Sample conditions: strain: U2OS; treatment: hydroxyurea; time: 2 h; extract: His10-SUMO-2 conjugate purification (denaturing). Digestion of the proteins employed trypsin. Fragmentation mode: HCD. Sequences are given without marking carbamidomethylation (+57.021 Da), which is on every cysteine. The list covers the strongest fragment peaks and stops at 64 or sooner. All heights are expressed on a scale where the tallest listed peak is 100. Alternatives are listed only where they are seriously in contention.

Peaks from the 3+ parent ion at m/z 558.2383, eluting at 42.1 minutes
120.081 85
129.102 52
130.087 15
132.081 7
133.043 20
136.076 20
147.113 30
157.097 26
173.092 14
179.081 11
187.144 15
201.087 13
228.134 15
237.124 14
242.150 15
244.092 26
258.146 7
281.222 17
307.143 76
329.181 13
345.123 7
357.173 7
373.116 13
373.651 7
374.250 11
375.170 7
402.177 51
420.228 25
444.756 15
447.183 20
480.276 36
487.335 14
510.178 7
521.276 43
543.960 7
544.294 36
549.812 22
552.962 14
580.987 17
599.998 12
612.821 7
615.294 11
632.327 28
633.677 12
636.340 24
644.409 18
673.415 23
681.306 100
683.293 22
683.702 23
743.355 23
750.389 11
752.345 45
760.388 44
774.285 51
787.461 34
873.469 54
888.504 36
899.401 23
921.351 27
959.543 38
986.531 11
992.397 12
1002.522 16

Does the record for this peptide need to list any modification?
Yes, the peptide has deamidation on N5.

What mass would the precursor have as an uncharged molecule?
M = (m/z − 1.00728) × 3 = 1671.693 Da.

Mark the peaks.
m/z 147.113: y1
m/z 307.143: y2
m/z 420.228: y3
m/z 521.276: y4
m/z 681.306: y5
m/z 752.345: y6
m/z 899.401: y7
m/z 402.177: b3
m/z 774.285: b6
m/z 921.351: b7
m/z 992.397: b8
m/z 129.102: y1-H2O
m/z 130.087: y1-NH3
m/z 237.124: a2
m/z 373.116: int PN[Deamidated]C
m/z 375.170: int CTI
m/z 510.178: int HPN[Deamidated]C
m/z 120.081: immonium F
m/z 133.043: immonium C(cam)
m/z 136.076: immonium Y

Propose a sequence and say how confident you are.
TYHPN[Deamidated]CFACTICK (very high, 99%)

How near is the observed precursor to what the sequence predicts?
Compared with the calculated m/z (558.2354), the error amounts to +5.2 ppm.